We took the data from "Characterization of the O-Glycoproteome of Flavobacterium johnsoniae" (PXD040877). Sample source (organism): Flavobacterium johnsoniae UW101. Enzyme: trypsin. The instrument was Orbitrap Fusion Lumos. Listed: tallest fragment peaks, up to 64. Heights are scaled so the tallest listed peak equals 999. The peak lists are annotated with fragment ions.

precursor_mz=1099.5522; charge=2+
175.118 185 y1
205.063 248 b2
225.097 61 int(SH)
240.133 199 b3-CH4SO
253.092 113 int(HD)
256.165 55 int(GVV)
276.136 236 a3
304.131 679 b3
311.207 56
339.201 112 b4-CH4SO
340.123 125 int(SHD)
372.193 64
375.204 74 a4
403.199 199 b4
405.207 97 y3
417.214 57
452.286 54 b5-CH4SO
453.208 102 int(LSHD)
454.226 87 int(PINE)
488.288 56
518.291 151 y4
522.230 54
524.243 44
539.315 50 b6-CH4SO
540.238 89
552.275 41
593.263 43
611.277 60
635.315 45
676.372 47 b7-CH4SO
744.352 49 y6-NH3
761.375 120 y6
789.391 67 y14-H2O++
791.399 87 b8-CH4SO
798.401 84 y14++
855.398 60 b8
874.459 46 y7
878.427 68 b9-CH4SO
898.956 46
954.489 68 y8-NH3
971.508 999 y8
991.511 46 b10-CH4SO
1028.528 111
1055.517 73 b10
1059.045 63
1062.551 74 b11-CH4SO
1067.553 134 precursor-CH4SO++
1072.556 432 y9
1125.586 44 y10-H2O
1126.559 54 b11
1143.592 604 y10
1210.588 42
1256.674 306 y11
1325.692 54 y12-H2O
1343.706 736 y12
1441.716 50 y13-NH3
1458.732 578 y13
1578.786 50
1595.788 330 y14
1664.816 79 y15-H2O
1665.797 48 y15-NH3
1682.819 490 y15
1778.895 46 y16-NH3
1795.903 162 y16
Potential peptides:
- M[Oxidation]GVVLSHDSLATPINEITER - confident
Elemental formula: C93H156N26O33S | Share of listed intensity explained: 91% | Cleavages seen: 16 of 19 | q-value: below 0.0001 | Protein: Formate-dependent phosphoribosylglycinamide formyltransferase (purT, A5FJ49) | Position in protein: 355-374 | Neutral mass: 2197.090 Da | Residues whose order the peaks leave open: M1-G2, N15-E16, T18-E19